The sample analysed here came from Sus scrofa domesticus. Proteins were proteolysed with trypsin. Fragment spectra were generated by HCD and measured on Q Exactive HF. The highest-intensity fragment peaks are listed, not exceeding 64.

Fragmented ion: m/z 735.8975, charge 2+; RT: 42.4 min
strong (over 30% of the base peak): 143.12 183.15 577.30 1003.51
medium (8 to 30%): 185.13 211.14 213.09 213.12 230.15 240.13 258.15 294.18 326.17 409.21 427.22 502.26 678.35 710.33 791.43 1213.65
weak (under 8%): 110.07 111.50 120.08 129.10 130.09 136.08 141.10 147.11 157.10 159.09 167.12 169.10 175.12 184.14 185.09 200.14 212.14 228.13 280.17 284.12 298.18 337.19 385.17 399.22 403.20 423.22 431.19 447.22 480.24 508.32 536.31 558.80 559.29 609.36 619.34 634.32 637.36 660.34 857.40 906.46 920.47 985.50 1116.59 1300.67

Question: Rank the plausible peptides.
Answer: (+57.02)-ISPLPDITPADFK
Conf.: 90%

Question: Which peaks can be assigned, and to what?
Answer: 147.11 y1, 294.18 y2, 409.21 y3, 480.24 y4, 577.30 y5, 678.35 y6, 791.43 y7, 906.46 y8, 1003.51 y9, 502.26 y9++, 1116.59 y10, 558.80 y10++, 1213.65 y11, 1300.67 y12, 258.15 b2, 129.10 y1-H2O, 130.09 y1-NH3, 559.29 y5-H2O, 660.34 y6-H2O, 985.50 y9-H2O, 240.13 b2-H2O, 337.19 b3-H2O, 143.12 a1, 230.15 a2, 141.10 internal-PA-CO, 157.10 internal-SP-CO, 169.10 internal-PA, 183.15 internal-PL-CO, 185.09 internal-SP, 211.14 internal-PL, 213.09 internal-PD, 280.17 internal-SPL-H2O, 284.12 internal-PAD, 298.18 internal-SPL, 326.17 internal-LPD, 385.17 internal-TPAD, 423.22 internal-PLPD, 427.22 internal-PDIT, 431.19 internal-PADF, 536.31 internal-PLPDI, 637.36 internal-PLPDIT, 120.08 imm. F

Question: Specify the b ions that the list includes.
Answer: b2.

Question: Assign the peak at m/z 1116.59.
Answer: The peak at m/z 1116.59 is the ion y10, which here means the last 10 residues (LPDITPADFK), charge 1+.

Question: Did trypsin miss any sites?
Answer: No missed sites.